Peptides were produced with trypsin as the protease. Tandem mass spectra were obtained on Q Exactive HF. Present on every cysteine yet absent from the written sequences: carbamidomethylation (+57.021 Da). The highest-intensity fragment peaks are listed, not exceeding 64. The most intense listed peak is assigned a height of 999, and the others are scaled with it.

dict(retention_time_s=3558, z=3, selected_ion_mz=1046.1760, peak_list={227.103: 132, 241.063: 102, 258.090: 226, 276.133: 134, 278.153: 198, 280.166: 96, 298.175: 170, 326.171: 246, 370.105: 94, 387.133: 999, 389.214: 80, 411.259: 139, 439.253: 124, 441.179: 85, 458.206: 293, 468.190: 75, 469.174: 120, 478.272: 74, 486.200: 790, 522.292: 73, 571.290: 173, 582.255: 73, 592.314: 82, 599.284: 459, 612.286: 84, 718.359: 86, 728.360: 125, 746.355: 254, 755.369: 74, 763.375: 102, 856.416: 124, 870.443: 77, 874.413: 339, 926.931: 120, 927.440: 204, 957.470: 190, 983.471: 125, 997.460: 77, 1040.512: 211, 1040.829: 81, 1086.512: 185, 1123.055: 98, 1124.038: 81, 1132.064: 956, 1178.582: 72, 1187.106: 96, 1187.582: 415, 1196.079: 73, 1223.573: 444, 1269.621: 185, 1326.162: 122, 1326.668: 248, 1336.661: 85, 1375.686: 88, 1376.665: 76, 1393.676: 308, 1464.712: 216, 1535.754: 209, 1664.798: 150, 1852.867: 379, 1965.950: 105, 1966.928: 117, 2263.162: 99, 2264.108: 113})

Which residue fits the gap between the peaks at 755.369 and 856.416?
Gap of 101.047 observed, consistent with residue mass 101.048 for threonine (T).

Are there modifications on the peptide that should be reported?
No reportable modification.

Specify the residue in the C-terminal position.
Lysine, written K.

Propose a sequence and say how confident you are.
CPEVLFQPSLIGMEAAGIHETTYNSIMK
Reliability: firm

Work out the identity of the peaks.
278.15	y2
478.27	y4
592.31	y5
755.37	y6
856.42	y7
957.47	y8
1086.51	y9
1223.57	y10
612.29	y10^2
1336.66	y11
1393.68	y12
1464.71	y13
1535.75	y14
1664.80	y15
1852.87	y17
926.93	y17^2
1965.95	y18
983.47	y18^2
1132.06	y21^2
1196.08	y22^2
1269.62	y23^2
1326.16	y24^2
1375.69	y25^2
258.09	b2
387.13	b3
486.20	b4
599.28	b5
746.36	b6
874.41	b7
1376.67	y12-NH3
1123.06	y21-H2O^2
1187.58	y22-NH3^2
468.19	b4-H2O
458.21	a4
571.29	a5
718.36	a6
1040.51	parent-NH3^3
227.10	internal PE
276.13	internal FQ
280.17	internal PSL-H2O
298.18	internal PSL
326.17	internal PEV
411.26	internal PSLI
439.25	internal PEVL
927.44	y17^2 iso1
1326.67	y24^2 iso1

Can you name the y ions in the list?
y2, y4, y5, y6, y7, y8, y9, y10, y11, y12, y13, y14, y15, y17, y18, y21, y22, y23, y24 and y25.